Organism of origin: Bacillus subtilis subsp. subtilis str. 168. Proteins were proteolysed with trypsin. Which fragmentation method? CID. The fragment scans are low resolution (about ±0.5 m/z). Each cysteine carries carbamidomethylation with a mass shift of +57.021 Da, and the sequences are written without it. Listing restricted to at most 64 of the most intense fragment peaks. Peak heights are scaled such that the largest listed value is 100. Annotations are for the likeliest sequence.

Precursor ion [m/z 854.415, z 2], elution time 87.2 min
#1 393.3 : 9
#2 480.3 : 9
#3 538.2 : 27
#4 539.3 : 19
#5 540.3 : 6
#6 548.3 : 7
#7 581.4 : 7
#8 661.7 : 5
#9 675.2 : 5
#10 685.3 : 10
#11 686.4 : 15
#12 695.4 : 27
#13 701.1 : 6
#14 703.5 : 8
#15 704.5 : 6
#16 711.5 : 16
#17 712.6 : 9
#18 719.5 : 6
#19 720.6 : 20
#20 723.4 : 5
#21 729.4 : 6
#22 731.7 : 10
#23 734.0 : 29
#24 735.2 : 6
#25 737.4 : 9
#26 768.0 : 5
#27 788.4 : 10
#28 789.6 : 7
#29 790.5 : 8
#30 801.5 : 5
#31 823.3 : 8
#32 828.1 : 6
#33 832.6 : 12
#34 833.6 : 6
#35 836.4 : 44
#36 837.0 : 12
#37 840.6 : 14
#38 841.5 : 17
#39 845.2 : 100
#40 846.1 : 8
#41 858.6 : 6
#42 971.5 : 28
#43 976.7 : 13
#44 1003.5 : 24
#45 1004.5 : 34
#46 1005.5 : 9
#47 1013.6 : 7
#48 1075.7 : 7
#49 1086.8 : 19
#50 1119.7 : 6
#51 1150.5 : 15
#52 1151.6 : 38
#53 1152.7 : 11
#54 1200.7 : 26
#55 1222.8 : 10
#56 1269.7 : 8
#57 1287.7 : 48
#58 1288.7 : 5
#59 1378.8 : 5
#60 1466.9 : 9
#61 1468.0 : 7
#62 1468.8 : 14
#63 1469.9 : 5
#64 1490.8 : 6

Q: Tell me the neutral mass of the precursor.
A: 1706.815 Da. Working: subtract the proton mass 1.00728 from the m/z, then multiply by 2.

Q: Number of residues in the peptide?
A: Number of residues: 15.

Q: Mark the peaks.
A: 480.3: y4, 581.4: y5 +T, 695.4: y6 +N, 858.6: y7 +Y, 971.5: y8 +L, 1200.7: y10 +ND, 1287.7: y11 +S, 701.1: y12++ +L, 729.4: y13++ +G, 737.4: b7, 1013.6: b9 +LY, 1490.8: b13, 840.6: y7-H2O, 841.5: y7-NH3, 1269.7: y11-H2O, 720.6: y13-H2O++, 719.5: b7-H2O, 393.3: a4, 845.2: precursor-H2O++, 1288.7: y11 isotope

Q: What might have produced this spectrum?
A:
* YSGLSNDLYNTYVAK [0.99]

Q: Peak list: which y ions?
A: y4, y5, y6, y7, y8, y10, y11, y12 and y13.